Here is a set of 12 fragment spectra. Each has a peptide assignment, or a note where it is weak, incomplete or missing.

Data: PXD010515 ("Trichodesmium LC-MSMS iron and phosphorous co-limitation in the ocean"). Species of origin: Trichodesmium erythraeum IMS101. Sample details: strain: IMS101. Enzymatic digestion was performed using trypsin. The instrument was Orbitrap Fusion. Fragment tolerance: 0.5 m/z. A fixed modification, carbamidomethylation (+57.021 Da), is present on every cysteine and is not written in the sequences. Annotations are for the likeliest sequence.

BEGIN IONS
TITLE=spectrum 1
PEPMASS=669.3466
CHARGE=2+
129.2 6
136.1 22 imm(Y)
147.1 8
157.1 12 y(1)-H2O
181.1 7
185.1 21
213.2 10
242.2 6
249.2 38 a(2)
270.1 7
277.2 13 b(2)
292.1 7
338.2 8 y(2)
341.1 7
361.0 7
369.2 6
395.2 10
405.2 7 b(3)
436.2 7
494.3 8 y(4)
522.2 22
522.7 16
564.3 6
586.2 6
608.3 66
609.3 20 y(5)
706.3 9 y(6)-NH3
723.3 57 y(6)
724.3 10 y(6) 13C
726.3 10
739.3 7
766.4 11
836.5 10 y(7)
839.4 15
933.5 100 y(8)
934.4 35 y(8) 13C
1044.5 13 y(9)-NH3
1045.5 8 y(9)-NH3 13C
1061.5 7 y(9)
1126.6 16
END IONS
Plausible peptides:
- IYQPINN[Deamidated]GVYR 75%
- IYQPIN[Deamidated]NGVYR 25%

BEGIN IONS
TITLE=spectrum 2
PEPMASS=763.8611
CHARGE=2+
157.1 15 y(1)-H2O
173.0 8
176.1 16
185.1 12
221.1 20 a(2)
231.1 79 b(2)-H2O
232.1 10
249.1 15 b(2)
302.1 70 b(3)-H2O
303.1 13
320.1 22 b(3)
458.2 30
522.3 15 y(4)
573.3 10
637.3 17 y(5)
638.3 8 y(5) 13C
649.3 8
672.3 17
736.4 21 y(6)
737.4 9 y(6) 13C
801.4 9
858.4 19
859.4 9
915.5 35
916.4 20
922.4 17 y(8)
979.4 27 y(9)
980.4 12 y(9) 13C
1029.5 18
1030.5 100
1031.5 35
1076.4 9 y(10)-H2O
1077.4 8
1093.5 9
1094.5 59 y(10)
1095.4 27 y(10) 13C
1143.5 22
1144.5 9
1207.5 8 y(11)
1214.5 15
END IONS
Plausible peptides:
- FTALN[Deamidated]GGEVDM[Oxidation]LSR 90%
Molecular formula: C64H103N17O24S
Mass error: -0.4 ppm
Backbone bonds with an ion: 8 of 13
Order not fixed by the main ion series: F1-T2, G7-E8, M11-R14

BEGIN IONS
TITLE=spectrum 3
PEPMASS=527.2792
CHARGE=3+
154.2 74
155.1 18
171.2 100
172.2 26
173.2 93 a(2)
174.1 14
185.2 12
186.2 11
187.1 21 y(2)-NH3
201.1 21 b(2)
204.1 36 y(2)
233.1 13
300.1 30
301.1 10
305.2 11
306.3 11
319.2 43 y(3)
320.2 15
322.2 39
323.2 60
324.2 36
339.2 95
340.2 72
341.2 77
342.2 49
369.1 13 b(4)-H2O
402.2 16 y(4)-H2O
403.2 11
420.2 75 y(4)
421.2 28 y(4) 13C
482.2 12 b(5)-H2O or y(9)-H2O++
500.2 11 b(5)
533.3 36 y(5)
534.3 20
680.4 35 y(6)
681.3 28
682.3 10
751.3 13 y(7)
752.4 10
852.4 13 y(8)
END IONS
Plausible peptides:
- SIGELVETAFITN[Deamidated]GK 98%
Molecular formula: C70H114N16O25
Mass error: +1.1 ppm
Backbone bonds with an ion: 9 of 14
Order not fixed by the main ion series: S1-I2, G3-L5, V6-E7, G14-K15

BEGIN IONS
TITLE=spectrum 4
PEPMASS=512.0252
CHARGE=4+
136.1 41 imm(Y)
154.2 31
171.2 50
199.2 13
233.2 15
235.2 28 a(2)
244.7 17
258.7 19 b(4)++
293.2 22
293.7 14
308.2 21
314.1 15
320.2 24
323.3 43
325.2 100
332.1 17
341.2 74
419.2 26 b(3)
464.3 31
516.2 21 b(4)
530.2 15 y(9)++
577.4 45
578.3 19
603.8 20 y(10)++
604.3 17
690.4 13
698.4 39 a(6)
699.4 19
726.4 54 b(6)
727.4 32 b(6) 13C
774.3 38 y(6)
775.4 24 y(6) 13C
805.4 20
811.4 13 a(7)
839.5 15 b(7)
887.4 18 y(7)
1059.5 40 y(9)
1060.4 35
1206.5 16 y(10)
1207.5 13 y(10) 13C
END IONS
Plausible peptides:
- YVRPPIIFGDIYRPHAM 90%
Molecular formula: C97H145N25O22S
Mass error: +0.0 ppm
Backbone bonds with an ion: 7 of 16
Order not fixed by the main ion series: Y1-R3, P5-I6, G9-D10, Y12-M17

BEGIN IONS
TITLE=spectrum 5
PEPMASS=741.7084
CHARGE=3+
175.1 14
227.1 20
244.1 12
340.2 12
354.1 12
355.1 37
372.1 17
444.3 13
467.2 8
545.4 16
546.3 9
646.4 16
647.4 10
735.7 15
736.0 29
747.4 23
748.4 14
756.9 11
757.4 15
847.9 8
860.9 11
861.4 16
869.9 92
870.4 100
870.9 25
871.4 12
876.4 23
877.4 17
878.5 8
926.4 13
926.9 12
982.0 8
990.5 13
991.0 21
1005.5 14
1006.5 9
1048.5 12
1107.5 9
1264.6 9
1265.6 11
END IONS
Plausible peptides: unassigned

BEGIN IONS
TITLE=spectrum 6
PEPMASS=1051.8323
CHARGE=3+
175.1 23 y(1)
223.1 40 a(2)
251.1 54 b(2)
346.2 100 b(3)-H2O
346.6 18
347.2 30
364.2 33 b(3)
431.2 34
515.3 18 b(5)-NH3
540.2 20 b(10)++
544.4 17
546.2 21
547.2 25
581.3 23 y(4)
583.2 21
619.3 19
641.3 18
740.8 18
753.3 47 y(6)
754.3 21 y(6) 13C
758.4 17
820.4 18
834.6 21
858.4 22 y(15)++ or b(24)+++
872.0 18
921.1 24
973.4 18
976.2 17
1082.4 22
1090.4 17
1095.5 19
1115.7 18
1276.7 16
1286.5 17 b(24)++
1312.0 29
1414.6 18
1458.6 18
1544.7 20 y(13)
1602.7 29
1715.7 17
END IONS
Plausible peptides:
- HIIPAFDDLGMEVIGTGYEFGHGDDYKR at M+1 90%
Molecular formula: C142H206N36O44S
Backbone bonds with an ion: 7 of 27
Order not fixed by the main ion series: H1-I2, P4-G10, M11-G15, T16-H22, G23-D24, D25-K27

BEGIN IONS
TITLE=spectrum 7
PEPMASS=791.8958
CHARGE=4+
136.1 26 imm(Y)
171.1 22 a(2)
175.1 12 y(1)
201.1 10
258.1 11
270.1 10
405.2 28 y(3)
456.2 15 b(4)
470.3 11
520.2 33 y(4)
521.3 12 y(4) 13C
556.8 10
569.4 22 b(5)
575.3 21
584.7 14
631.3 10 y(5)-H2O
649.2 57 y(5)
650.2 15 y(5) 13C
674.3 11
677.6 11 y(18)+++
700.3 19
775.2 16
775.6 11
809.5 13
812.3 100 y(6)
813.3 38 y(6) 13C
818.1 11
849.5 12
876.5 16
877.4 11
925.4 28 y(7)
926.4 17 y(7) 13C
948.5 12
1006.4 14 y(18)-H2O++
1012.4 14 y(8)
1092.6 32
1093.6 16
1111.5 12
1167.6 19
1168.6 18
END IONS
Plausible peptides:
- VVEQLKPLLDKGDM[Oxidation]IIDGGN[Deamidated]SLYEDTER 65%

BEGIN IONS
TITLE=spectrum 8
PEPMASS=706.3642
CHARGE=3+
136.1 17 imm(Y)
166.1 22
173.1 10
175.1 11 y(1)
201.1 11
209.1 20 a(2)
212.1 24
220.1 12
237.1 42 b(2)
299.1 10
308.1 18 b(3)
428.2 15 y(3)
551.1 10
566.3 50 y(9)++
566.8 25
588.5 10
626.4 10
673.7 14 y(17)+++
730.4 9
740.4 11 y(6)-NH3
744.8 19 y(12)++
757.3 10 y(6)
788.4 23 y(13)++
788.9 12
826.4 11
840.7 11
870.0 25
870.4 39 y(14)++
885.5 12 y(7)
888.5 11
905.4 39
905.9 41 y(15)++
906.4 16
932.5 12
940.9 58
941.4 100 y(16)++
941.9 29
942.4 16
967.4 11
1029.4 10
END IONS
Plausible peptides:
- VHAAYSLEDFVQSLERPR 99%
Molecular formula: C94H145N27O29
Mass error: +0.3 ppm
Backbone bonds with an ion: 11 of 17
Order not fixed by the main ion series: L7-D9, F10-V11, S13-E15, R16-P17

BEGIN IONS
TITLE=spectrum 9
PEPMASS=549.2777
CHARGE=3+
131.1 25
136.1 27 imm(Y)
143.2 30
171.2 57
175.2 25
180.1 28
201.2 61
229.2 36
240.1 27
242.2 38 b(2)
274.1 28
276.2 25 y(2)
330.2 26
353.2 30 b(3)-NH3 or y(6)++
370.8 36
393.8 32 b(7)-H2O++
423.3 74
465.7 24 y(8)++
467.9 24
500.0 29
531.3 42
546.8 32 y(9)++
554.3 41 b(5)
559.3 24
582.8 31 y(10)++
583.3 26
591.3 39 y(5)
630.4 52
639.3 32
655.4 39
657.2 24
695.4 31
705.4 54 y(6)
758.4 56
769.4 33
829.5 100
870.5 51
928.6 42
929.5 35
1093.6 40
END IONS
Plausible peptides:
- IQQLAYSHNN[Deamidated]SLEK 70%
- IQQLAYSHN[Deamidated]NSLEK 5%

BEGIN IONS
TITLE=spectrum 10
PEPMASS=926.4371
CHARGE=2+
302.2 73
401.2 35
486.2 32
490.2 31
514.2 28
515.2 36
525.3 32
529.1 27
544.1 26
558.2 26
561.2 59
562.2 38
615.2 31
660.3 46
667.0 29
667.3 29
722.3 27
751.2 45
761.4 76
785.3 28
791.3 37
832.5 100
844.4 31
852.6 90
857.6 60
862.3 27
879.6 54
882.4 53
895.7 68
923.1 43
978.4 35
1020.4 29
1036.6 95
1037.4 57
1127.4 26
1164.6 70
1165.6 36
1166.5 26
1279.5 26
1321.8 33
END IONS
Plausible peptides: none found

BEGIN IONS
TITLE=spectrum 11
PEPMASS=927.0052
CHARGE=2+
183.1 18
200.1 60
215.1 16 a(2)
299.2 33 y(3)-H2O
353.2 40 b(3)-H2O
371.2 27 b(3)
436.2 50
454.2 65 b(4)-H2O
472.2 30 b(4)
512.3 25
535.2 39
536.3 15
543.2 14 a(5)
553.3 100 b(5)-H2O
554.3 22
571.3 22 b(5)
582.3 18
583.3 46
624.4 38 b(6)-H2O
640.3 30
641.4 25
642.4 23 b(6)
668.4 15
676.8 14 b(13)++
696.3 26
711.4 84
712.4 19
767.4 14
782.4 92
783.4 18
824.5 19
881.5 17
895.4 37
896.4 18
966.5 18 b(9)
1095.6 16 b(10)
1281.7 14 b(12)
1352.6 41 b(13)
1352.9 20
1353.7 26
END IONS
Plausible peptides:
- EIQTVAKPVEGEAIAQVA 90%
Molecular formula: C81H137N21O28
Mass error: +0.9 ppm
Backbone bonds with an ion: 8 of 17
Order not fixed by the main ion series: E1-Q3, K7-V9, G11-E12, I14-A18

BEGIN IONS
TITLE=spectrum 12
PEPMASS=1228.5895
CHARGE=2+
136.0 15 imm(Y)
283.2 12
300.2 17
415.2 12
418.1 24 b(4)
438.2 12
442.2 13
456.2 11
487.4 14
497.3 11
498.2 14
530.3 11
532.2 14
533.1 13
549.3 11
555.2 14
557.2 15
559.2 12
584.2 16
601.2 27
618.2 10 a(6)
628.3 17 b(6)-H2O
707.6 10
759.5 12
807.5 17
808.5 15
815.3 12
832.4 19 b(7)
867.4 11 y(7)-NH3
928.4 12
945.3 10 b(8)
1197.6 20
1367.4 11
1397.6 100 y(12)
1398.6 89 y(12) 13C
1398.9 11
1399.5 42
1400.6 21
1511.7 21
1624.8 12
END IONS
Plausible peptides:
- CAADDLWLIPTSEVSTMNLYR at M+1 70%
- CAADDLWLIPTSEVSTMN[Deamidated]LYR 20%